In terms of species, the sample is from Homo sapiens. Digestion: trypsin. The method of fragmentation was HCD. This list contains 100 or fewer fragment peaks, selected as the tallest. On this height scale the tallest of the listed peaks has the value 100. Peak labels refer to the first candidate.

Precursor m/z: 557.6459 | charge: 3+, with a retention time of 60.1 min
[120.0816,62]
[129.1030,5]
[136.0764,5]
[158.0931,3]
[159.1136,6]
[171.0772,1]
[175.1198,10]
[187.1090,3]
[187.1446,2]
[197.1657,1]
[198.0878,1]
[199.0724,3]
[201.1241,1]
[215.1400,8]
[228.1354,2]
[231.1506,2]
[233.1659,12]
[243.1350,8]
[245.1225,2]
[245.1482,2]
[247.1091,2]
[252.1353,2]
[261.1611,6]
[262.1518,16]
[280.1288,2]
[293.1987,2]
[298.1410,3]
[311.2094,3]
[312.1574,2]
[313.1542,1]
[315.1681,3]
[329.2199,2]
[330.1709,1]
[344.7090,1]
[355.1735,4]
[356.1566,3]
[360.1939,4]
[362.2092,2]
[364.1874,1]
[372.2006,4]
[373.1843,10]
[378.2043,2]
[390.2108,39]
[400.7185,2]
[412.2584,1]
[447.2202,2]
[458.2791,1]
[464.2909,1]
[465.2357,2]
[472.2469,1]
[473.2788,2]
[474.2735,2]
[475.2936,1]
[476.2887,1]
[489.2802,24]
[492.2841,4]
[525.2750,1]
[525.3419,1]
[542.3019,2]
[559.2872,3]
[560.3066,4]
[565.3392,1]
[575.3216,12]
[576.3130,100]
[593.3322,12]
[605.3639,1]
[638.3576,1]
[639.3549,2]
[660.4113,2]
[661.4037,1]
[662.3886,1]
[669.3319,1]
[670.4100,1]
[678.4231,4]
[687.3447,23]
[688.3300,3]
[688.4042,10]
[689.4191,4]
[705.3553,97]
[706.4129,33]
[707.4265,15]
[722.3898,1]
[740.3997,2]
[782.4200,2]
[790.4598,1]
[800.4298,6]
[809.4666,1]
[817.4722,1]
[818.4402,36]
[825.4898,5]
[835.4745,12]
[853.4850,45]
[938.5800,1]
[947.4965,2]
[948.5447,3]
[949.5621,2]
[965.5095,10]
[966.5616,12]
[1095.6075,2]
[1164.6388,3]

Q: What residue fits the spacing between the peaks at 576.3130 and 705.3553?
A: The match is glutamate (E): gap 129.0423, residue mass 129.0426.

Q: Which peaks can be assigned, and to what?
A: y1 at 175.1198, y2 at 262.1518, y3 at 390.2108, y4 at 489.2802, y5 at 576.3130, y6 at 705.3553, y7 at 818.4402, y8 at 965.5095, b3 at 329.2199, b4 at 492.2841, b5 at 593.3322, b6 at 706.4129, b7 at 853.4850, b8 at 966.5616, b9 at 1095.6075, y1-NH3 at 158.0931, y2-NH3 at 245.1225, y3-H2O at 372.2006, y3-NH3 at 373.1843, y5-NH3 at 559.2872, y6-H2O at 687.3447, y6-NH3 at 688.3300, y7-H2O at 800.4298, y7-H2O^2 at 400.7185, y8-H2O at 947.4965, b3-H2O at 311.2094, b4-H2O at 474.2735, b5-H2O at 575.3216, b6-H2O at 688.4042, b6-H2O^2 at 344.7090, b7-H2O at 835.4745, b10-H2O at 1164.6388, b13-NH3^2 at 740.3997, a4 at 464.2909, a5 at 565.3392, a6 at 678.4231, a7 at 825.4898, a8 at 938.5800, internal-SV-CO at 159.1136, internal-SV at 187.1090, internal-TL-CO at 187.1446, internal-SL at 201.1241, internal-TL at 215.1400, internal-VQ at 228.1354, internal-LF-CO at 233.1659, internal-LE at 243.1350, internal-LF at 261.1611, internal-SVQ at 315.1681, internal-LYT-H2O at 360.1939, internal-TLF at 362.2092, internal-SLY at 364.1874, internal-LYT at 378.2043, internal-SLYT at 465.2357, internal-TLFL at 475.2936, internal-YTLF at 525.2750, F immonium at 120.0816, Y immonium at 136.0764

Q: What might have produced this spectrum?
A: KSLYTLFLESVQSR, almost certain

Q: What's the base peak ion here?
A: Ion y5 is the peak at m/z 576.3130: the last 5 residues (SVQSR), charge 1+.

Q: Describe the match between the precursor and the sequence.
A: The m/z calculates to 557.6419, so the error is +7.1 ppm.

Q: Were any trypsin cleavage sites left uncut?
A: 1: after K1.

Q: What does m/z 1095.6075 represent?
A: That's b9 at m/z 1095.6075, in other words the first 9 residues (KSLYTLFLE), charge 1+.